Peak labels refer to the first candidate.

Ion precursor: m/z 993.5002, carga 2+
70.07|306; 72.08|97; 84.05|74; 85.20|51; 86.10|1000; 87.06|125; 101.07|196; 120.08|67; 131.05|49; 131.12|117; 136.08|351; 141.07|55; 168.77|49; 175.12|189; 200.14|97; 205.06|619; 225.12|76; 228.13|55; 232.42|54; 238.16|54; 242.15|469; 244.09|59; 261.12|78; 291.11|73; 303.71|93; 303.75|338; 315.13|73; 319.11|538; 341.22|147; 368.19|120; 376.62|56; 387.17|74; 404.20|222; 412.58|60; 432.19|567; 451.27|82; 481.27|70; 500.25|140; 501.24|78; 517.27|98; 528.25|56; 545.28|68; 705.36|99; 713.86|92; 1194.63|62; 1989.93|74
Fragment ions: imm(L/I) (86.10); b2 (205.06); b4 (432.19); b3 (319.11); imm(Y) (136.08); imm(P) (70.07); a4 (404.20); y1 (175.12); internal NLI (341.22); imm(N) (87.06); b4-CH4SO (368.19); y6 (705.36); internal NL-CO (200.14); internal YP (261.12); imm(E-H2O) (84.05); a3 (291.11); b5 (545.28); imm(F) (120.08); b5-NH3 (528.25); b2-CH4SO (141.07); internal NL (228.13)
Peptide matches:
#1 M[Oxidation]GNLIEYPAIYPNFTAR: 0.90
PTMs: oxidation on M1
Molecular formula: C91H136N22O26S
Precursor error: +7.1 ppm
Share of listed intensity explained: 65%
Bonds covered: 6 of 16
Source protein: ABC transporter ATP-binding protein (FTRO_0070210, A0A3F3HC81)
Measured neutral mass: 1984.986 Da

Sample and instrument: This sample is of Fructobacillus tropaeoli origin. The study examines how the lactic acid bacterium Fructobacillus tropaeoli CRL 2034 makes selenoproteins. Cells were grown with 0 or 5 ppm selenium, and their cell-free extracts were separated by size-exclusion chromatography with selenium detection by ICP-MS. The main selenium peak was then digested and analysed by shotgun proteomics. Experimental condition: strain: CRL 2034; material: cell-free extract; medium: MRSf; time: 24 h growth; extract: size-exclusion chromatography selenium peak fraction, trypsin digest. Protein cleavage by trypsin. Fragmentation was carried out by HCD, with Q Exactive HF as the instrument.